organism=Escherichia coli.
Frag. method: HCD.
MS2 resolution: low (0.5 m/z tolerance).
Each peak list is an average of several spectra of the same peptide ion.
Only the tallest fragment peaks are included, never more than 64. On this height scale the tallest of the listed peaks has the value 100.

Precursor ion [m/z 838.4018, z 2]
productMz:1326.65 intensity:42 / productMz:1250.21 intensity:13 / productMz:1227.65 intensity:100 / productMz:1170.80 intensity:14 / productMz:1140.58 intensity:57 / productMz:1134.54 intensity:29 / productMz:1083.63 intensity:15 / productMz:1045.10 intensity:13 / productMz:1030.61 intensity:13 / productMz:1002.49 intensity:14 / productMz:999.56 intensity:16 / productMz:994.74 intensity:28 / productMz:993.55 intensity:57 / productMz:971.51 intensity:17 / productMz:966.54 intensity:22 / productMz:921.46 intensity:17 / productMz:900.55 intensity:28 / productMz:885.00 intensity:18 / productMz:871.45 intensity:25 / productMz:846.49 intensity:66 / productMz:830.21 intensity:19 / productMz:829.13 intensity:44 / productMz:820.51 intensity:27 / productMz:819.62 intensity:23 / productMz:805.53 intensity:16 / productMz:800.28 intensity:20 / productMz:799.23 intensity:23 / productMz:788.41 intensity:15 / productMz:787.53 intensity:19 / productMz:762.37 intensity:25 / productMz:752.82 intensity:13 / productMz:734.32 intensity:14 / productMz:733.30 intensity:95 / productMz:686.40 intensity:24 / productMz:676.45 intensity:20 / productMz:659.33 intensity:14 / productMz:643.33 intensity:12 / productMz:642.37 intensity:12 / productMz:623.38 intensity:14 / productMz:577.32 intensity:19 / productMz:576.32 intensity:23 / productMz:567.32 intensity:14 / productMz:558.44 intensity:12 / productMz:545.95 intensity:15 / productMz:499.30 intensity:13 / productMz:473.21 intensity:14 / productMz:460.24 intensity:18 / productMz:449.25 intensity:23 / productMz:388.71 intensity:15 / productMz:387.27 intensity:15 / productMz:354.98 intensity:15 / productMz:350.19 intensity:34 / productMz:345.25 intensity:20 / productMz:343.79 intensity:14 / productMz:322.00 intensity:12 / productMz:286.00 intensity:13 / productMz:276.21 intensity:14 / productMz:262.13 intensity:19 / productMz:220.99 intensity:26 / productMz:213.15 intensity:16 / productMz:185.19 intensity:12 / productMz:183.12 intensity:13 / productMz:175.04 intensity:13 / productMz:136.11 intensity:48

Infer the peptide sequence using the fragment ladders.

The precursor is at m/z 838.4018, its charge is 2+, and its neutral mass is 1674.789 Da.

Here is the y series, read from the C-terminus and starting from water plus a proton (19.018):
y1 175.04: +156.02 = R
y3 345.25: +170.21 = maybe A + V, or G + L/I; order not shown
y4 460.24: +114.99 = D
y6 676.45: +216.21 = maybe C + L/I, or D + T, or E + S; order not shown
y7 733.30: +56.85 = G
y8 846.49: +113.19 = L/I
y9 993.55: +147.06 = F
y10 1140.58: +147.03 = F
y11 1227.65: +87.07 = S
y12 1326.65: +99.00 = V
How far from the last y ion to MH+? 349.15 = maybe W + Y; order not shown

b series read N-terminus first; origin at a proton (1.007):
b2 220.99: +219.98 = maybe G + Y; order not shown
b3 350.19: +129.20 = E
b4 449.25: +99.06 = V

Together the steps give [219.98 Da]EVSFFLG[216.21 Da]D[170.21 Da]R, with each open stretch written as its mass. Each L may be isoleucine.

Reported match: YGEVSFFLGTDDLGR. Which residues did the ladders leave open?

219.98: YG, 220.085 by calculation
216.21: TD, 216.075 by calculation
170.21: LG, 170.106 by calculation
Its calculated mass is 1674.789 Da, and the precursor gives 1674.789.

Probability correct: 0.99
Identified fragments: 1227.65 (y11), 733.30 (y7), 846.49 (y8), 993.55 (y9), 1140.58 (y10), 829.13 (prec-H2O^2+), 1326.65 (y12), 350.19 (b3), 994.74 (y9 isotope), 220.99 (b2), 449.25 (b4), 676.45 (y6), 345.25 (y3), 460.24 (y4), 1083.63 (b10-H2O), 734.32 (y7 isotope), 659.33 (y6-NH3), 175.04 (y1)